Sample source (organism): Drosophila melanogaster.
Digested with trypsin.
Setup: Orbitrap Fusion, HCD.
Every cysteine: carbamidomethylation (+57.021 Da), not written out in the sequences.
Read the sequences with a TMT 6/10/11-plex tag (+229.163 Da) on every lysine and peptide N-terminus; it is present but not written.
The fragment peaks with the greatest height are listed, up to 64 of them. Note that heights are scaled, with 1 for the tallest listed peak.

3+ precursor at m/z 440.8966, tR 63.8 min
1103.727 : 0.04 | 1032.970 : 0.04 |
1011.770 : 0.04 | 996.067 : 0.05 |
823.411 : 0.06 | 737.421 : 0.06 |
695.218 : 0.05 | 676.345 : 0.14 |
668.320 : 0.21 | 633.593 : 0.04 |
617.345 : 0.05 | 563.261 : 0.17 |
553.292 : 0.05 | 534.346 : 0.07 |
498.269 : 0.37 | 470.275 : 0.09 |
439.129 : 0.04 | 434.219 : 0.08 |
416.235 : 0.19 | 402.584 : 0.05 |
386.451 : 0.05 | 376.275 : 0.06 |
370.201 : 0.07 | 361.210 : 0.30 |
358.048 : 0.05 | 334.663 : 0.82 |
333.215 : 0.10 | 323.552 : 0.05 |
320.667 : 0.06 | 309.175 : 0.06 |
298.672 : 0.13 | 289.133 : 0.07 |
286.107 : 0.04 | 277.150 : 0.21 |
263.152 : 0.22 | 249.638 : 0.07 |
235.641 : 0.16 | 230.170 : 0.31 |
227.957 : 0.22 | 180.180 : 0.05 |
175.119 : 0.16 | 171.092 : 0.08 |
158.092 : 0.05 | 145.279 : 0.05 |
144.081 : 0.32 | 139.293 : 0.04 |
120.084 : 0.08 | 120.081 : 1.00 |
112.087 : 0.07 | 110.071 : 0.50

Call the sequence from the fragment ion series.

With m/z 440.8966 and charge 3+, the precursor has a neutral mass of 1319.668 Da.

y-ion ladder, read starting at the C-terminus, from H2O plus a proton (19.018):
y1 175.119: +156.101 = R
y3 434.219: +259.100 = a gap, perhaps C(+57.02) + V, or M + Q
y4 563.261: +129.042 = E
y5 676.345: +113.084 = L/I
y6 823.411: +147.066 = F
Beyond the last y ion, up to the whole peptide (MH+): 497.26 = a gap, perhaps H + M, after taking off the terminal +229.16

b ladder (N-terminus first), start = proton (1.007):
b1 361.210: +360.203 = M with the terminal +229.16
b2 498.269: +137.059 = H

Putting the steps together: MHFLE[gap 259.100]R. This is not a full sequence. I and L are not distinguished.

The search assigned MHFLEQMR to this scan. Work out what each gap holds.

259.100: QM, 259.099 by calculation
The whole peptide comes to 1319.668 Da, against 1319.668 measured.

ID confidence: 0.99
Identified fragments: imm(H) 110.07; imm(R-NH3) 112.09; imm(F) 120.08; y1-NH3 158.09; y1 175.12; cleaved tag 230.17; b2^2 249.64; y2-NH3 289.13; a1 333.22; b1 361.21; y3 434.22; a2 470.28; b2 498.27; y4 563.26; a3 617.35; y5 676.35; y6 823.41